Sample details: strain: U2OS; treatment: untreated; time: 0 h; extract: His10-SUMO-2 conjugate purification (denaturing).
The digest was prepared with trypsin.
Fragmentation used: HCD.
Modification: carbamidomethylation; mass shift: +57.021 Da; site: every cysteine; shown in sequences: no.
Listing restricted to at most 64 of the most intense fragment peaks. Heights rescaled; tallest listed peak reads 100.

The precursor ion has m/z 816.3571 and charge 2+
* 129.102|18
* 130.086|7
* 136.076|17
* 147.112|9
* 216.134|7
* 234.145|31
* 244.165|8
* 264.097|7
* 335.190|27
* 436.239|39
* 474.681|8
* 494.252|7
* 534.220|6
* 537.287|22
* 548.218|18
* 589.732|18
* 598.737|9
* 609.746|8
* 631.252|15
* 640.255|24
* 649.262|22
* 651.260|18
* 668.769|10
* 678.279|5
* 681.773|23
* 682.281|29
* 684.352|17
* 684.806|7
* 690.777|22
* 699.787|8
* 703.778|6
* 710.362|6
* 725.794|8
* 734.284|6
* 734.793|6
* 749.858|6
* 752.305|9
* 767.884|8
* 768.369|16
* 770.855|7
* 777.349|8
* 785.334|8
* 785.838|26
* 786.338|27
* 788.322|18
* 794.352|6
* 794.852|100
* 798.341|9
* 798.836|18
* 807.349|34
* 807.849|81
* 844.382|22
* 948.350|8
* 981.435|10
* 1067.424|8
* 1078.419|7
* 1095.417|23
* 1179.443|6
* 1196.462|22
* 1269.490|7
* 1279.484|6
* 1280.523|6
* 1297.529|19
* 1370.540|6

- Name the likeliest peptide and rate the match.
  1. (carb)-GYACRHCFTTTSK - 99%

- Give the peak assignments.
  y1-H2O+ = 129.102; y1-NH3+ = 130.086; imm Y = 136.076; y1+ = 147.112; y2-H2O+ = 216.134; y2+ = 234.145; b2+ = 264.097; y3+ = 335.190; y4+ = 436.239; b7++ = 474.681; y5+ = 537.287; b8++ = 548.218; b9-H2O++ = 589.732; b9++ = 598.737; b10-H2O++ = 640.255; b10++ = 649.262; b5+ = 651.260; y6+ = 684.352; y11++ = 684.806; b11-H2O++ = 690.777; b11++ = 699.787; b12-H2O++ = 734.284; b12-NH3++ = 734.793; b6+ = 788.322; parent-H2O++ = 807.349; parent-NH3++ = 807.849; y7+ = 844.382; b7+ = 948.350; y8+ = 981.435; a8+ = 1067.424; b8+ = 1095.417; b9-NH3+ = 1179.443; b9+ = 1196.462; b10-H2O+ = 1279.484; b10+ = 1297.529

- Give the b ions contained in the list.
  b2, b5, b6, b7, b8, b9, b10 and b11.

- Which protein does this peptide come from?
  Arginine-glutamic acid dipeptide repeats protein (RERE, Q9P2R6), residues 504 to 516.

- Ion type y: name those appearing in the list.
  y1, y2, y3, y4, y5, y6, y7, y8 and y11.